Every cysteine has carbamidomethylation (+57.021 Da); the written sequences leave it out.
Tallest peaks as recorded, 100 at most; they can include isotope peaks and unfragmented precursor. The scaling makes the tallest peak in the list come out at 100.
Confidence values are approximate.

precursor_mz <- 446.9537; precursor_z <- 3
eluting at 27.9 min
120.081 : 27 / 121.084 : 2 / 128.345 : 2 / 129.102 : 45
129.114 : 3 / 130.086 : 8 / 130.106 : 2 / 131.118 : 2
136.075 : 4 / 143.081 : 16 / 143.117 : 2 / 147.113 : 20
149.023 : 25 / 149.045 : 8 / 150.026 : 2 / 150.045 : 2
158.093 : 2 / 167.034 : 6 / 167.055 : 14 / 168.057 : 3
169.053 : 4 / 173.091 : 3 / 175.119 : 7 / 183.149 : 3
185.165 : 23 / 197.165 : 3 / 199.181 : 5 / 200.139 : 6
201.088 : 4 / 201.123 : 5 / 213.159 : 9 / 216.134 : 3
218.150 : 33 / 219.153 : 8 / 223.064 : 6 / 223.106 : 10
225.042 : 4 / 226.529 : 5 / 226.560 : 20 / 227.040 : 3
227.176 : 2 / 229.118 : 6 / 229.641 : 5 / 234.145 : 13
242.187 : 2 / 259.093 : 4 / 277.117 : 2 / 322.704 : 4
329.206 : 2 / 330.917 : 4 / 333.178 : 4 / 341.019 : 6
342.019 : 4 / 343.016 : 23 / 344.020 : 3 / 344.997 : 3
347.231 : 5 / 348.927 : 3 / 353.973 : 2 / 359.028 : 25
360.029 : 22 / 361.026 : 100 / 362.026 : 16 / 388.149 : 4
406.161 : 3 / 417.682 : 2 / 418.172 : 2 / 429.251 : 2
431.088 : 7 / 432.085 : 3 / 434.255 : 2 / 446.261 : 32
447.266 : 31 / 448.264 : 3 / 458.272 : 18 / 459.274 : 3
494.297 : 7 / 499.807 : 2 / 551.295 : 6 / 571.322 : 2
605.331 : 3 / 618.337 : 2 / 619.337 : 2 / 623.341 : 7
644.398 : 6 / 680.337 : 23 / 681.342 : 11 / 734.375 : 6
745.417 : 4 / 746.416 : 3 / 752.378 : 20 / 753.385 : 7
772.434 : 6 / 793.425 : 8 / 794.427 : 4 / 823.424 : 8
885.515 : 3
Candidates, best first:
  KIVLIDAKPSVR (0.90)
Modified residues: none | Precursor neutral mass: 1337.839 Da
Ion assignments:
129.114 immonium R
158.093 y1-NH3+
175.119 y1+
229.641 y4++
242.187 b2+
329.206 y6++
434.255 y8-H2O++
458.272 y4+
459.274 y4+ isotope
499.807 y9++
772.434 y7+
885.515 y8+
Probably co-isolated: AAEEFLSK (2+, m/z 447.73): b2+ 143.081, y1+ 147.113, y2+ 234.145, y3+ 347.231, y4+ 494.297, y5+ 623.341, y7+ 823.424

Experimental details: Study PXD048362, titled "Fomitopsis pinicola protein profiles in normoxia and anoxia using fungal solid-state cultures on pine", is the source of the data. Derived from Fomitopsis pinicola. Proteins were proteolysed with trypsin. The peptides were measured on Orbitrap Exploris 480.